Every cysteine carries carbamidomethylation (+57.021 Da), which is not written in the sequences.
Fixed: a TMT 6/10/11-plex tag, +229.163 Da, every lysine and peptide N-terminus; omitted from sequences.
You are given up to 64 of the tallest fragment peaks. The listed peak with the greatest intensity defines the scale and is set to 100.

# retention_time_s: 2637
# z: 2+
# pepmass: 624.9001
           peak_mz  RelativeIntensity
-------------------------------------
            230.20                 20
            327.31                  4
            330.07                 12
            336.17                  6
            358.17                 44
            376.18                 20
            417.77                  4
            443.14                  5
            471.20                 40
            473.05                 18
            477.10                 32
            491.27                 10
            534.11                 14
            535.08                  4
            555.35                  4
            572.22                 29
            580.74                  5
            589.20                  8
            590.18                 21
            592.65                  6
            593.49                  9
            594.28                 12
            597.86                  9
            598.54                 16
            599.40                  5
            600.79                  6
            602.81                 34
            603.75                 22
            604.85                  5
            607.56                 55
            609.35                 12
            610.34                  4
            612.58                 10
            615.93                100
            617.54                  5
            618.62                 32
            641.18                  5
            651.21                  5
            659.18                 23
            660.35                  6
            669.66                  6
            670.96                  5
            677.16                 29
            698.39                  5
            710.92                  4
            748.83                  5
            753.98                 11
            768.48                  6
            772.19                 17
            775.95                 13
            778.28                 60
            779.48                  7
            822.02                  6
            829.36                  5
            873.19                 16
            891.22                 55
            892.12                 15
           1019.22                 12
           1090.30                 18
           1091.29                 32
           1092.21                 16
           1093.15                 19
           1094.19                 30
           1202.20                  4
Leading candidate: QLTSLTK (0.99)
Calculated mass: 1247.7855 Da
Error: +0.1 ppm
Intensity explained: 49%
Bonds covered: 6 of 6
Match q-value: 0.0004
Protein match: Surfeit locus protein 2 (Surf2, P09926)
Residues: 231-237
Protein's organism: Mus musculus
Measured neutral mass: 1247.786 Da
Order taken from the database: none
Annotation: 376.18 (y1), 477.10 (y2), 590.18 (y3), 677.16 (y4), 778.28 (y5), 891.22 (y6), 358.17 (b1), 471.20 (b2), 572.22 (b3), 659.18 (b4), 772.19 (b5), 873.19 (b6), 641.18 (b4-H2O), 330.07 (a1), 443.14 (a2), 615.93 (precursor-H2O^2+), 779.48 (y5 isotope), 892.12 (y6 isotope)

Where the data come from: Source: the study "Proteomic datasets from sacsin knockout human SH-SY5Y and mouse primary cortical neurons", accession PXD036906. organism=Mus musculus. Digestion enzyme: trypsin. The fragmentation method was CID. The fragment scans are low resolution (about ±0.5 m/z).